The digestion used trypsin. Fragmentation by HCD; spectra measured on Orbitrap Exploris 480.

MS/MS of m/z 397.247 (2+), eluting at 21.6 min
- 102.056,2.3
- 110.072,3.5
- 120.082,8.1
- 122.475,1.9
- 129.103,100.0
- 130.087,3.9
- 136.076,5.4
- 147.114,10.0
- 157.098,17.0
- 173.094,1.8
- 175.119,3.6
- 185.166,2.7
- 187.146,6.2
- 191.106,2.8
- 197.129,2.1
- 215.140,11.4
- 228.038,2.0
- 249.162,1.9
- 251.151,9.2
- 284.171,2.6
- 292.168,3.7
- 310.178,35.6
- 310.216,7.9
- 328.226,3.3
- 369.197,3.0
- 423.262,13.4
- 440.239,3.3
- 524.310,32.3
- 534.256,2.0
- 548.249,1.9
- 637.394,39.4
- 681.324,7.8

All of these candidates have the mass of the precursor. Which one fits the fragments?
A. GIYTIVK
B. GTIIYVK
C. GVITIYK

Candidate C: GVITIYK.

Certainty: 99%
Peak identities: a2 (129.103); y1-NH3 (130.087); imm(Y) (136.076); y1 (147.114); b2 (157.098); int IT-CO (187.146); int IT-H2O (197.129); int IT (215.140); y2-H2O (292.168); y2 (310.178); int ITI-H2O (310.216); int ITI (328.226); y3 (423.262); y4 (524.310); y5 (637.394)